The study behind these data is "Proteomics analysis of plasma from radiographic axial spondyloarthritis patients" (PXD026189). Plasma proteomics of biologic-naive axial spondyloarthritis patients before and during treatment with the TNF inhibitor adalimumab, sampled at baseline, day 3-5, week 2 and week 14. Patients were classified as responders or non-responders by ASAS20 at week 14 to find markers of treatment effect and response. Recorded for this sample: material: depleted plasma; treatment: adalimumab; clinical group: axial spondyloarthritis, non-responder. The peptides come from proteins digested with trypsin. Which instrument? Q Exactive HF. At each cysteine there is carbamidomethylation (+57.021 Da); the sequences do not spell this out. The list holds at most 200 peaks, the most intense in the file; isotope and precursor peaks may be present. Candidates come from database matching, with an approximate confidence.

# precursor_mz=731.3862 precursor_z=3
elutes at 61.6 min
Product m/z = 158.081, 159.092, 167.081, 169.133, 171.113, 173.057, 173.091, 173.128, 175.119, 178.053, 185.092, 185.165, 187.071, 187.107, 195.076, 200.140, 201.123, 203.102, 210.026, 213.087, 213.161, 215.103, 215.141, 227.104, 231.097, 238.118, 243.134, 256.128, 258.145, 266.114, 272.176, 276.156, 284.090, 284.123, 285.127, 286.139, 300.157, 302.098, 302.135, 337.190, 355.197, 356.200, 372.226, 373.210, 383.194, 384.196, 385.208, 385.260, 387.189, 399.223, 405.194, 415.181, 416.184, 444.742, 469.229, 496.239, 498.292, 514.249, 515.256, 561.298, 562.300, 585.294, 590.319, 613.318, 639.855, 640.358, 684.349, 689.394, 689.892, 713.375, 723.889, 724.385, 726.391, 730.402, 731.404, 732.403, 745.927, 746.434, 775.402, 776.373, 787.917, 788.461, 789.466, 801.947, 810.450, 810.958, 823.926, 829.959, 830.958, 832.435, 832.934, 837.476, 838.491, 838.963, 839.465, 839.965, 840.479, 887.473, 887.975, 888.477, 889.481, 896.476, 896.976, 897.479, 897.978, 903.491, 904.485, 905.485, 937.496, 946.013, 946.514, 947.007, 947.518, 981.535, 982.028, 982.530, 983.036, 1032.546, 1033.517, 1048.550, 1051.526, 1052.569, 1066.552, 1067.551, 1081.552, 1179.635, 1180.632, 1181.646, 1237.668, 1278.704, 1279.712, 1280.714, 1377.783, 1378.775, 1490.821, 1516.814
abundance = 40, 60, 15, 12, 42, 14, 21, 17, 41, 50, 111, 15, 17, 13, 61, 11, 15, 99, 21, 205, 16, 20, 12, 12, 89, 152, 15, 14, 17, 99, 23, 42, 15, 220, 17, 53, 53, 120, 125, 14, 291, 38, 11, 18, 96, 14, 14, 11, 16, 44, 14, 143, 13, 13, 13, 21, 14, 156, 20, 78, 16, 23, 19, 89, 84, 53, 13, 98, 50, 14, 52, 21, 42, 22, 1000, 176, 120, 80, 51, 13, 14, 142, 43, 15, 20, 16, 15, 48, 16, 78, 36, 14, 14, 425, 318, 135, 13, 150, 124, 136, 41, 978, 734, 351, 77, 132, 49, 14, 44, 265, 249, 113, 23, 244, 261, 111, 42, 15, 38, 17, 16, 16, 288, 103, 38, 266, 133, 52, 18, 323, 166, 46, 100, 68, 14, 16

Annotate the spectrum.
y2 = 276.16, y3 = 405.19, y3++ = 203.10, y4 = 561.30, y5 = 689.39, y6 = 788.46, y7 = 903.49, y8 = 1066.55, y9 = 1179.64, y9++ = 590.32, y10 = 1278.70, y10++ = 639.86, y11 = 1377.78, y12++ = 745.93, y13++ = 810.45, y14++ = 838.96, y15++ = 896.48, y16++ = 946.01, y17++ = 981.54, b2 = 231.10, b3 = 302.14, y2-H2O = 258.15, y3-H2O = 387.19, y8-H2O = 1048.55, y13-NH3++ = 801.95, y14-H2O++ = 829.96, y15-H2O++ = 887.47, y16-NH3++ = 937.50, b2-H2O = 213.09, b3-H2O = 284.12, b4-H2O = 383.19, int. AV = 171.11, int. DG = 173.06, int. TA = 173.09, int. LV-CO = 185.17, int. GE = 187.07, int. VD-CO = 187.11, int. LV = 213.16, int. VD = 215.10, int. EL-CO = 215.14, int. EL = 243.13, int. DGE-H2O = 284.09, int. AVD = 286.14, int. GEL = 300.16, int. DGE = 302.10, int. GELV = 399.22, int. DGEL = 415.18, b3-H2O M+1 = 285.13, b4-H2O M+1 = 384.20, int. DGEL M+1 = 416.18, y4 M+1 = 562.30, y10++ M+1 = 640.36, y12++ M+1 = 746.43, y6 M+1 = 789.47, y13++ M+1 = 810.96, y14++ M+1 = 839.47, y14++ M+2 = 839.97, y15-H2O++ M+1 = 887.98, y15-H2O++ M+2 = 888.48, y15++ M+1 = 896.98, y15++ M+2 = 897.48, y15++ M+3 = 897.98, y16++ M+1 = 946.51, y16++ M+2 = 947.01, y17++ M+1 = 982.03, y17++ M+2 = 982.53, y17++ M+3 = 983.04, y8 M+1 = 1067.55, y9 M+1 = 1180.63, y9 M+2 = 1181.65, y10 M+1 = 1279.71, y10 M+2 = 1280.71, y11 M+1 = 1378.78

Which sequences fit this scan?
ETAVDGELVVLYDVKREEK
Match confidence: 0.99

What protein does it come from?
Inter-alpha-trypsin inhibitor heavy chain H2 (ITIH2, P19823), residues 266 to 284.

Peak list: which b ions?
b2 and b3.

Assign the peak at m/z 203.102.
m/z 203.102 is identified as y3++, representing the last 3 residues (EEK), charge 2+.